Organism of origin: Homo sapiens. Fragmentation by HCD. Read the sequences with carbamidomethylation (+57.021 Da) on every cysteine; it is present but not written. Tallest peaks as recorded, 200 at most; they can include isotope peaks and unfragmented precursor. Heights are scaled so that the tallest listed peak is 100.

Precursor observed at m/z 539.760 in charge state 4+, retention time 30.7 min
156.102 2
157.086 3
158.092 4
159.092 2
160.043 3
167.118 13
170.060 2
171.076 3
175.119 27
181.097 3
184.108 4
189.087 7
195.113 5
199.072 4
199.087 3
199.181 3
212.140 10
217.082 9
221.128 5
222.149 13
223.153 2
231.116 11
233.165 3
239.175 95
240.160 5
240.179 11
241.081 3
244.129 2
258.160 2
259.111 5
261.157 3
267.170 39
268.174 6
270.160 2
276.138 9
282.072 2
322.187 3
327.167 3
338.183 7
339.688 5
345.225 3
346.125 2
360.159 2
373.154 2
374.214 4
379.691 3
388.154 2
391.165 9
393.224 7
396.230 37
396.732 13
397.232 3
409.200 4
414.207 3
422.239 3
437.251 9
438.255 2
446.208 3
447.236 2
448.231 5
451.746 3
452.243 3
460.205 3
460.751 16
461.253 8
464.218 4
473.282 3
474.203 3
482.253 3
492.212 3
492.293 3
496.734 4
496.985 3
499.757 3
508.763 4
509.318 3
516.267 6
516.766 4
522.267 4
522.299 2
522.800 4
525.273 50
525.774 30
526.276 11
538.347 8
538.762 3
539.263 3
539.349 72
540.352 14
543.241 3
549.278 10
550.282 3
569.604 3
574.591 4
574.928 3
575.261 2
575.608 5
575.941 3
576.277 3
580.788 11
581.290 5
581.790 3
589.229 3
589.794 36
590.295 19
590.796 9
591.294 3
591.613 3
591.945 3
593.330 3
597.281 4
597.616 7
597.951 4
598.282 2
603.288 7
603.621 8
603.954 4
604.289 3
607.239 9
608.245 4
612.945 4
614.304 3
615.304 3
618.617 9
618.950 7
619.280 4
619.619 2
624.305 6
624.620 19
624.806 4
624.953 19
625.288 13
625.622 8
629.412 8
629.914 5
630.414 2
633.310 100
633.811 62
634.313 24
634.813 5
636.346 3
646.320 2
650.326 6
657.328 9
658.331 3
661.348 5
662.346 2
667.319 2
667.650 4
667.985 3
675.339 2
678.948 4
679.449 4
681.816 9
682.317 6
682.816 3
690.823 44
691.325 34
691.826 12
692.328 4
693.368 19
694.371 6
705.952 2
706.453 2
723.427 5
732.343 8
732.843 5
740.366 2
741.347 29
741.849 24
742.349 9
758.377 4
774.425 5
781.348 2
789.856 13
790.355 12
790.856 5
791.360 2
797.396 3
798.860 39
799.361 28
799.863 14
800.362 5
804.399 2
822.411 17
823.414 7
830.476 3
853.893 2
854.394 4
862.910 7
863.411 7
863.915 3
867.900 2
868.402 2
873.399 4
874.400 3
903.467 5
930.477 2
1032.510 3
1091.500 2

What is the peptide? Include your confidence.
RKM[Oxidation]KDTDSEEEIREAFR, probability 90%

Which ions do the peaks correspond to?
y1-NH3 (158.092); y1 (175.119); int(DT-CO) (189.087); int(DT-H2O) (199.072); int(DT) (217.082); int(KD) (244.129); int(KM[Oxidation]) (276.138); y2 (322.187); b5++ (338.183); y5++ (339.688); int(SEE) (346.125); int(M[Oxidation]KD) (391.165); y3 (393.224); y6++ (396.230); y6++ isotope (396.732); y6++ 2nd isotope (397.232); y7-H2O++ (451.746); int(KDTD) (460.205); y7++ (460.751); y7++ isotope (461.253); int(M[Oxidation]KDT) (492.212); y8-H2O++ (516.267); y8-H2O++ isotope (516.766); y4 (522.267); y8++ (525.273); y8++ isotope (525.774); y8++ 2nd isotope (526.276); y14+++ (575.608); y14+++ isotope (575.941); y14+++ 2nd isotope (576.277); y9-H2O++ (580.788); y9-H2O++ isotope (581.290); y9-H2O++ 2nd isotope (581.790); y9++ (589.794); y9++ isotope (590.295); y9++ 2nd isotope (590.796); y9++ 3rd isotope (591.294); y10-H2O++ (624.305); y15+++ (624.620); y10-H2O++ isotope (624.806); y15+++ isotope (624.953); y15+++ 2nd isotope (625.288); y15+++ 3rd isotope (625.622); y10++ (633.310); y10++ isotope (633.811); y10++ 2nd isotope (634.313); y10++ 3rd isotope (634.813); y5-NH3 (661.348); y5-NH3 isotope (662.346); y16+++ (667.319); y16+++ isotope (667.650); y16+++ 2nd isotope (667.985); y11-H2O++ (681.816); y11-H2O++ isotope (682.317); y11-H2O++ 2nd isotope (682.816); y11++ (690.823); y11++ isotope (691.325); y11++ 2nd isotope (691.826); y11++ 3rd isotope (692.328); y12-H2O++ (732.343); y12-H2O++ isotope (732.843); y12++ (741.347); y12++ isotope (741.849); y12++ 2nd isotope (742.349); y6-NH3 (774.425); y13-H2O++ (789.856); y13-H2O++ isotope (790.355); y13-H2O++ 2nd isotope (790.856); y13-H2O++ 3rd isotope (791.360); y13++ (798.860); y13++ isotope (799.361); y13++ 2nd isotope (799.863); y13++ 3rd isotope (800.362); y14-NH3++ (854.394); y14++ (862.910); y14++ isotope (863.411); y14++ 2nd isotope (863.915); y7-NH3 (903.467); y8-NH3 (1032.510)

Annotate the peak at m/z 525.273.
m/z 525.273: y8++, the last 8 residues (EEIREAFR), charge 2+.

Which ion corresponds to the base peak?
Peak at m/z 633.310, assigned y10++: the last 10 residues (SEEEIREAFR), charge 2+.

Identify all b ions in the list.
b5.